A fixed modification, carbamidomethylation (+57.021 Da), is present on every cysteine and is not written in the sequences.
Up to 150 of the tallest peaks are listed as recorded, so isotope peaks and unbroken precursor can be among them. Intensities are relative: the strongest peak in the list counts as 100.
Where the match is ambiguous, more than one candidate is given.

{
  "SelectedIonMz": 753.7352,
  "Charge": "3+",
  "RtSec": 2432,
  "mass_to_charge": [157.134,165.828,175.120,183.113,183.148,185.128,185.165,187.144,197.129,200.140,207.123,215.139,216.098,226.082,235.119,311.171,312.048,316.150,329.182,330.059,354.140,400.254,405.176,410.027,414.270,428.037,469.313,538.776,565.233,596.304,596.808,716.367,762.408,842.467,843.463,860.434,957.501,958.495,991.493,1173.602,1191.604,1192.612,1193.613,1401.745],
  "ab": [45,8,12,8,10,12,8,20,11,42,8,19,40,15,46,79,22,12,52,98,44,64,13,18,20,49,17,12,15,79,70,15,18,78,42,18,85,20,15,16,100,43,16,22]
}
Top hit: ITNITDVTPIPHN(deam)GCRPPKK, 0.90
PTMs: deamidation on N13; Elemental formula: C98H163N29O30S; Monoisotopic mass: 2258.1841 Da; Precursor mass error: -0.2 ppm; Cleavages seen: 7 of 19; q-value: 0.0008; Protein: Small ribosomal subunit protein uS11 (rpsK, A6TEV0); Protein positions: 107-126; Precursor neutral mass: 2258.184 Da; Order not fixed by the main ion series: I1-T2, I4-T8, P9-I10, P11-H12, G14-R16, P17-K20
Peaks accounted for:
  187.144 a2+
  197.129 b2-H2O+
  207.123 int(PH-CO)
  215.139 b2+
  216.098 int(TN)
  235.119 int(PH)
  311.171 b3-H2O+
  316.150 int(TDV)
  329.182 b3+
  469.313 y4+
  596.304 y10++
  596.808 y10++ M+1
  842.467 y7+
  957.501 y8+
  1191.604 y10+
  1192.612 y10+ M+1
  1193.613 y10+ M+2
  1401.745 y12+

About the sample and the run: Origin (species): Klebsiella pneumoniae. Conditions of this sample: extract: phosphopeptide enrichment. Protease for the digest: trypsin. MS used: TripleTOF 5600.